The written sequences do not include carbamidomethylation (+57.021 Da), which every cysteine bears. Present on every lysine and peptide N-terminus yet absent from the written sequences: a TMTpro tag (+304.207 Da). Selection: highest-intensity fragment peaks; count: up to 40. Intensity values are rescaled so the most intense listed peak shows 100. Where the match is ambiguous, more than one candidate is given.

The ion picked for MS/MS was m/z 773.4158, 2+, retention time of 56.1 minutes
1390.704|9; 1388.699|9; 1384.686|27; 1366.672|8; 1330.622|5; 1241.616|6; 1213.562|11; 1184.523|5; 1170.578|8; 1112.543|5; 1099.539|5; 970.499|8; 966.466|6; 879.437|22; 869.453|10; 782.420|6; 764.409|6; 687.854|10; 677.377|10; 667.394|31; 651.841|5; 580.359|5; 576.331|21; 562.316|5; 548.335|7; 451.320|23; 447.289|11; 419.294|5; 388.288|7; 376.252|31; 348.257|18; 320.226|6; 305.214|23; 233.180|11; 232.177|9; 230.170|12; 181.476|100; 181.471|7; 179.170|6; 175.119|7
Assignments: y1 at 451.320 | y2 at 580.359 | y3 at 667.394 | y4 at 782.420 | y5 at 869.453 | y6 at 970.499 | y7 at 1099.539 | y8 at 1170.578 | b1 at 376.252 | b2 at 447.289 | b3 at 576.331 | b4 at 677.377 | b5 at 764.409 | b6 at 879.437 | b7 at 966.466 | a1 at 348.257 | a2 at 419.294 | a3 at 548.335 | tag ion at 305.214
Putative peptide: AAQ[Deamidated]TSDSEK - 99%
Calculated monoisotopic mass: 1544.8179 Da
Precursor error: -0.6 ppm
Intensity explained: 49%
Cleavages seen: 8 of 8
Organism: Mus musculus
Neutral mass: 1544.817 Da
Residues whose order the peaks leave open: none

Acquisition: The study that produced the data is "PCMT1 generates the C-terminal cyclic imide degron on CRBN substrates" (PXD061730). Organisms in this study: Homo sapiens and Mus musculus. The sample: run type: fraction series; material: hippocampus; tmt channels: wild type and Crbn knockout mice (4 each); fraction: 4. Digestion protease: trypsin. Acquisition details: instrument Orbitrap Eclipse, fragmentation HCD.